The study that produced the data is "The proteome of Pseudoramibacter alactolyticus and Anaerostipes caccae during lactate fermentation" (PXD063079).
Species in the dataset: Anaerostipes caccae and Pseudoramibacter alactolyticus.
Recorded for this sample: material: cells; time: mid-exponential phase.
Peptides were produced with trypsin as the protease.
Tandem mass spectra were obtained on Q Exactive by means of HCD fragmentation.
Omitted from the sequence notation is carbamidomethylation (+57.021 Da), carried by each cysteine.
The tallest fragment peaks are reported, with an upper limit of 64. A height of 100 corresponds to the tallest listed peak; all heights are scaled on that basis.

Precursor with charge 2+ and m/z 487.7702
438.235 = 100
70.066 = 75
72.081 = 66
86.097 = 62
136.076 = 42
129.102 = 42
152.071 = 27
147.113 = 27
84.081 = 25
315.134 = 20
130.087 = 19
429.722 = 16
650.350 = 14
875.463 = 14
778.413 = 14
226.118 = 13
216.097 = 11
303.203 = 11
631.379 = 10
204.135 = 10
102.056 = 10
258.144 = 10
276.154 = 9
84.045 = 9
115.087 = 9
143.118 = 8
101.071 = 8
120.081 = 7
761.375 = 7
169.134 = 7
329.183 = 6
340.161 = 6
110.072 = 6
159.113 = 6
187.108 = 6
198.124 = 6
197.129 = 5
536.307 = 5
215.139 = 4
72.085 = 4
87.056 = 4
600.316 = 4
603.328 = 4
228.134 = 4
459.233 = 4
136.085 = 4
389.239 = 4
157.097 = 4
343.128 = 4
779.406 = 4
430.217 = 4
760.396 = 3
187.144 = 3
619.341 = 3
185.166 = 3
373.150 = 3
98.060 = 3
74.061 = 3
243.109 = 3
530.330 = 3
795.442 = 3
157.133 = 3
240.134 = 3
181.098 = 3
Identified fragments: 147.11 (y1+), 276.15 (y2+), 389.24 (y3+), 536.31 (y4+), 650.35 (y5+), 778.41 (y6+), 875.46 (y7+), 438.24 (y7++), 197.13 (b2+), 129.10 (y1-H2O+), 130.09 (y1-NH3+), 258.14 (y2-H2O+), 760.40 (y6-H2O+), 761.38 (y6-NH3+), 429.72 (y7-NH3++), 169.13 (a2+), 198.12 (internal PQ-CO), 226.12 (internal PQ), 243.11 (internal QN), 340.16 (internal PQN), 600.32 (internal PQNFI), 70.07 (P immonium), 72.08 (V immonium), 84.05 (E-H2O immonium), 84.08 (K-NH3 immonium), 86.10 (L/I immonium), 87.06 (N immonium), 101.07 (Q immonium), 102.06 (E immonium), 120.08 (F immonium)
Likeliest peptide: VPQNFIEK - 0.99
Modified residues: none; Formula: C45H71N11O13; Precursor mass error: +2.6 ppm; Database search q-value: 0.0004; From protein: Trigger factor (tig, B0MBM3); Protein's organism: Anaerostipes caccae; Residues the ladder does not order: none